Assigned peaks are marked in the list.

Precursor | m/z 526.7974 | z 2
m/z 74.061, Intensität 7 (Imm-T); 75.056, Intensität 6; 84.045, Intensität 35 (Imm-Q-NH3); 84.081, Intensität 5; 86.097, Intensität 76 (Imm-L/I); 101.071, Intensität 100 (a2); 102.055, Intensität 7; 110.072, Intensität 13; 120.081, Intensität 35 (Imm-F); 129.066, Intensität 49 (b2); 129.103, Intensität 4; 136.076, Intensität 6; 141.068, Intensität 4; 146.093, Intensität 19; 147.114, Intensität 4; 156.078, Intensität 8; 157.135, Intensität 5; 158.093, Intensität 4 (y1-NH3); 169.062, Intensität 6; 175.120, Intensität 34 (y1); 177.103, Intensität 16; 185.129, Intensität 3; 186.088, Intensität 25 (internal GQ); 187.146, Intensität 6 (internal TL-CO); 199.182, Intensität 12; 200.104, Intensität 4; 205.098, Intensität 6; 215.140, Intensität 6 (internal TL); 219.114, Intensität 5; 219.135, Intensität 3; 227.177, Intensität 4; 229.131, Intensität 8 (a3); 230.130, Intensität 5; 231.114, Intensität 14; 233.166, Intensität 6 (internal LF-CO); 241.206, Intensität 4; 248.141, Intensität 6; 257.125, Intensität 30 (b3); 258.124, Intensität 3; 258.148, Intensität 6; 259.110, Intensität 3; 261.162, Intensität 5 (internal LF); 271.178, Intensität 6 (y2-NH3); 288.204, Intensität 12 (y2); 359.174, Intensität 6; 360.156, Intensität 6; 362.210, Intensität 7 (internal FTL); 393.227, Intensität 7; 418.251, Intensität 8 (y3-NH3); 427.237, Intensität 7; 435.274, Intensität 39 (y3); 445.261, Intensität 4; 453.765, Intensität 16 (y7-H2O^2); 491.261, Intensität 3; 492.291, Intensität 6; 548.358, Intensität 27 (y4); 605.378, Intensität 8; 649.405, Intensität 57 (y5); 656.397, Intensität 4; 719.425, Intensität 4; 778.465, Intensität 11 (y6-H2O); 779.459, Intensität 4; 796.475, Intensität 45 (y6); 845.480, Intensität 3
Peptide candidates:
#1 AGQFTLFIR (high)
Chemical formula: C50H77N13O12 | Monoisotopic mass: 1051.5815 Da | Error: -1.2 ppm | Share of listed intensity explained: 73% | Backbone bonds with an ion: 7 of 8 | From protein: Fasciclin-like arabinogalactan protein 11 (FLA11, Q8LEJ6) | Residues whose order the peaks leave open: A1-G2

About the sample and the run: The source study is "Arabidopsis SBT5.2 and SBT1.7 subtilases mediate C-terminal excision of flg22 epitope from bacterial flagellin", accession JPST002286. Apoplastic fluid or o-chlorophenol-extracted culture medium proteins (or gel pieces) reduced with TCEP, alkylated, Lys-C/trypsin digested, C18 desalted; flagellin digests extracted without trypsin. Nano-LC C18, Q Exactive DDA, HCD top10. Sample details: organism: Arabidopsis thaliana; strain: Columbia; material: submerged culture medium; genotype: wild type; medium: B5 liquid medium with 1% sucrose; extract: Lys-C/trypsin digest. The proteins had been digested by trypsin. Peptides were fragmented with HCD and the spectra were recorded on Q Exactive.